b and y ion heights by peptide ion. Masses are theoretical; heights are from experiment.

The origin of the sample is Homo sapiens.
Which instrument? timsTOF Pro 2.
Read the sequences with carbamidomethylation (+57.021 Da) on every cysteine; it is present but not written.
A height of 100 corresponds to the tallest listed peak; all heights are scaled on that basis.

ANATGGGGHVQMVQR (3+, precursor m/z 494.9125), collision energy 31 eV
533.2864[42] [y4]
534.7720[100] [y10^2+]
563.2827[53] [y11^2+]
613.8066[46] [y12^2+]
649.3251[52] [y13^2+]
661.3450[26] [y5]
760.4134[81] [y6]

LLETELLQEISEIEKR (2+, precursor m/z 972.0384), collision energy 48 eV
457.2657[92] [b4]
586.3083[100] [b5]
699.3923[37] [b6]
761.4152[50] [y6]
812.4764[85] [b7]
874.4993[95] [y7]
1131.6005[14] [y9]

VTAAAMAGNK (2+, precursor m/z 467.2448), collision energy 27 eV
272.1605[84] [b3]
389.2143[96] [y4]
520.2548[100] [y5]
591.2919[70] [y6]
616.3123[81] [b7]
662.3290[98] [y7]
733.3661[78] [y8]
834.4138[74] [y9]

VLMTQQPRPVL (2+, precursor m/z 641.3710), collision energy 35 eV
328.2231[45] [y3]
581.3770[100] [y5]
709.4355[52] [y6]
837.4941[59] [y7]
938.5418[63] [y8]
1051.5717[68] [b9]
1069.5823[23] [y9]
1182.6664[45] [y10]

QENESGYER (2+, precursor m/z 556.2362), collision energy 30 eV
258.1085[79] [b2]
304.1616[40] [y2]
467.2249[66] [y3]
501.1940[82] [b4]
524.2463[79] [y4]
611.2784[100] [y5]
740.3210[93] [y6]
854.3639[83] [y7]
983.4065[72] [y8]

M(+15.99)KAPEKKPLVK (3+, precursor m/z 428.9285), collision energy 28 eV
347.1747[29] [b3]
359.2653[23] [y3]
456.3181[32] [y4]
469.8053[100] [y8^2+]
505.3239[93] [y9^2+]
584.4130[40] [y5]
712.5080[26] [y6]

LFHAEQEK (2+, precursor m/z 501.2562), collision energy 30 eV
398.2187[41] [b3]
533.2566[51] [y4]
598.2984[23] [b5]
604.2937[41] [y5]
726.3569[48] [b6]
741.3526[100] [y6]
855.3995[48] [b7]
888.4210[48] [y7]

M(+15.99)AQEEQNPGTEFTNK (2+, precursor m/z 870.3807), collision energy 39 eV
476.1810[51] [b4]
509.2718[55] [y4]
605.2236[100] [b5]
733.2821[42] [b6]
739.3621[56] [y6]
847.3251[22] [b7]
893.4363[26] [y8]
1007.4792[30] [y9]
1135.5378[36] [y10]
1231.4895[48] [b11]
1264.5804[6] [y11]
1378.5580[90] [b12]
1393.6230[21] [y12]

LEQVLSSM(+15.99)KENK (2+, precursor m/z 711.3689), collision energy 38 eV
371.1925[100] [b3]
470.2609[31] [b4]
518.2933[76] [y4]
752.3607[76] [y6]
839.3928[65] [y7]
952.4768[71] [y8]
1051.5452[32] [y9]
1161.5820[41] [b10]

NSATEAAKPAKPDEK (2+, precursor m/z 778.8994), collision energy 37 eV
488.2351[87] [y4]
773.3788[100] [b8]
912.5149[85] [y8]
983.5520[36] [y9]
1069.5636[90] [b11]

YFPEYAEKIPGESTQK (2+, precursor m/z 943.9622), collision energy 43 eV
537.2344[91] [b4]
649.3151[61] [y6]
746.3679[100] [y7]
859.4520[85] [y8]
987.5469[83] [y9]
1028.4724[68] [b8]
1141.5564[82] [b9]
1187.6266[17] [y11]
1350.6899[43] [y12]
1424.6732[39] [b12]

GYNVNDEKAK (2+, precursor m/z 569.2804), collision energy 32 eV
335.1350[27] [b3]
346.2449[40] [y3]
434.2034[26] [b4]
475.2875[100] [y4]
590.3144[34] [y5]
704.3574[34] [y6]
792.3159[3] [b7]
803.4258[54] [y7]
917.4687[32] [y8]
991.4479[26] [b9]

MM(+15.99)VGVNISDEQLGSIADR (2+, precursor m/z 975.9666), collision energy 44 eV
279.0832[51] [b2]
361.1830[70] [y3]
378.1516[56] [b3]
474.2671[80] [y4]
534.2415[73] [b5]
561.2991[100] [y5]
618.3206[42] [y6]
648.2844[78] [b6]
731.4046[46] [y7]
761.3685[89] [b7]
848.4005[63] [b8]
859.4632[27] [y8]
988.5058[27] [y9]
1103.5327[64] [y10]
1190.5648[54] [y11]
1303.6488[65] [y12]
1333.6127[29] [b12]
1417.6918[37] [y13]
1516.7601[44] [y14]
1573.7816[42] [y15]
1661.7874[38] [b16]
1672.8501[50] [y16]